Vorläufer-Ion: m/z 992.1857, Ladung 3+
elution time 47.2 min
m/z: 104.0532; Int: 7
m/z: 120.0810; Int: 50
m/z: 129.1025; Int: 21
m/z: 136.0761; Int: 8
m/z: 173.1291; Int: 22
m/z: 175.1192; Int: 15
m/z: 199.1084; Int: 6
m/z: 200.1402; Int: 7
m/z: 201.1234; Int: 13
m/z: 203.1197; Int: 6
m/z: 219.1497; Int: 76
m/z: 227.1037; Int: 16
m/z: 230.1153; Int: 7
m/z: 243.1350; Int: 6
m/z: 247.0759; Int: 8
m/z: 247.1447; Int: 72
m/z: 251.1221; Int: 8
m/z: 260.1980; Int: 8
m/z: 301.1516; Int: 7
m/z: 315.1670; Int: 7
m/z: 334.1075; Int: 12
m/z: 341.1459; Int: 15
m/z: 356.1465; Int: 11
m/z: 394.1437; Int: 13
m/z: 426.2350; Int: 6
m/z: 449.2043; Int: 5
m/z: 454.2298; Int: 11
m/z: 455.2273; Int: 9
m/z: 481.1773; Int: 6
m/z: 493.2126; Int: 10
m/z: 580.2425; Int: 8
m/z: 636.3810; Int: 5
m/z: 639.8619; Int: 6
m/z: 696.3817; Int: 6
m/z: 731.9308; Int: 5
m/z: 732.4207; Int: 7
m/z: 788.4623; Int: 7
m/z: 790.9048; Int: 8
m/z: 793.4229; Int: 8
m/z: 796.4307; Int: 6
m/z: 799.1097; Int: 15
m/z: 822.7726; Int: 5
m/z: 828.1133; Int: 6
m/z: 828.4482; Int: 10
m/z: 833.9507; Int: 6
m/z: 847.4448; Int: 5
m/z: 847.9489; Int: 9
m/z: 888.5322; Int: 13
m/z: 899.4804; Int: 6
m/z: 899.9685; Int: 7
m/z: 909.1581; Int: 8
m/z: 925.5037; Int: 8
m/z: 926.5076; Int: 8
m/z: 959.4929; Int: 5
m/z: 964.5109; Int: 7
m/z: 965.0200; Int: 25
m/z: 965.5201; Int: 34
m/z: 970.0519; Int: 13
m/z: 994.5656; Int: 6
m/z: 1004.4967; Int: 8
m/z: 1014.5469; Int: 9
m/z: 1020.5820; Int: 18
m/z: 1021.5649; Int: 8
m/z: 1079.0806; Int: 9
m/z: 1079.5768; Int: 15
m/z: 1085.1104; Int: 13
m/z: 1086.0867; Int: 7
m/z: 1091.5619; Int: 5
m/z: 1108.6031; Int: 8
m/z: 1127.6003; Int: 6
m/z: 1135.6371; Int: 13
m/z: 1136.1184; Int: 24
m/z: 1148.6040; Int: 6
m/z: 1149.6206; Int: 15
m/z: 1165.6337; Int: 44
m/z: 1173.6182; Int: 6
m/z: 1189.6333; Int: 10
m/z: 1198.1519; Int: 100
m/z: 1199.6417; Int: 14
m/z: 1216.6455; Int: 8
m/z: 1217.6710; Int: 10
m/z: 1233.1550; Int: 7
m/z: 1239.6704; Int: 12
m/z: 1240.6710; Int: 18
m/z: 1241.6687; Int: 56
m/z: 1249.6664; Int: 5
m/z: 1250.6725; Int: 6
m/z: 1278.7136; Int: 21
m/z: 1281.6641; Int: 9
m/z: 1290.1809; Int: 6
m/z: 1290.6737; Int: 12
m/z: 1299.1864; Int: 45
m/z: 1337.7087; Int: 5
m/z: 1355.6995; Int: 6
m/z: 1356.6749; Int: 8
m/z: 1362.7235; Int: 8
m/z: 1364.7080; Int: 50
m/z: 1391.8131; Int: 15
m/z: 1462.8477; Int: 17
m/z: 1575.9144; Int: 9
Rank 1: VFMDSPEETYSLLALIGNTEKYAVKR
Est. probability: 99%
Runners-up: none
PTMs: none
Molecular formula: C134H212N32O42S
Precursor error: +6.6 ppm
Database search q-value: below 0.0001
Precursor neutral mass: 2973.535 Da
Explained peaks: imm M 104.05; imm F 120.08; imm Y 136.08; internal SL-CO 173.13; y1 175.12; internal PE-CO 199.11; internal SL 201.12; a2 219.15; internal PE 227.10; internal MD 247.08; b2 247.14; internal MDS 334.11; internal PEE 356.15; internal FMD 394.14; internal FMDS 481.18; b4 493.21; b5 580.24; y5 636.38; y11^2 639.86; y13^2 731.93; y14^2 788.46; y16^2 888.53; y17^2 970.05; y8 994.57; y18^2 1020.58; y19^2 1085.11; y9 1108.60; y10-NH3 1148.60; y20^2 1149.62; y10 1165.63; y21-NH3^2 1189.63; y21^2 1198.15; y22-NH3^2 1233.16; y22^2 1241.67; y11 1278.71; y23-H2O^2 1290.18; y23-NH3^2 1290.67; y23^2 1299.19; y24-H2O^2 1355.70; y24^2 1364.71; y12 1391.81; y13 1462.85; y14 1575.91

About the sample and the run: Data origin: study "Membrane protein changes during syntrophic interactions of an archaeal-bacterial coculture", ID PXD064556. The study covers Nitratidesulfovibrio vulgaris str. Hildenborough and Methanococcus maripaludis S2. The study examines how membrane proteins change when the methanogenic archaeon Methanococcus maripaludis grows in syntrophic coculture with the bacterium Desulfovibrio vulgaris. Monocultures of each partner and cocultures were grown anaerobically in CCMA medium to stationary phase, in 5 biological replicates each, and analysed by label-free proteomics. Recorded for this sample: treatment: monoculture; material: whole cells; medium: CCMA medium, anaerobic, 37 °C; time: stationary phase. The proteins underwent trypsin digestion. Which instrument and fragmentation? Orbitrap Exploris 480 and HCD.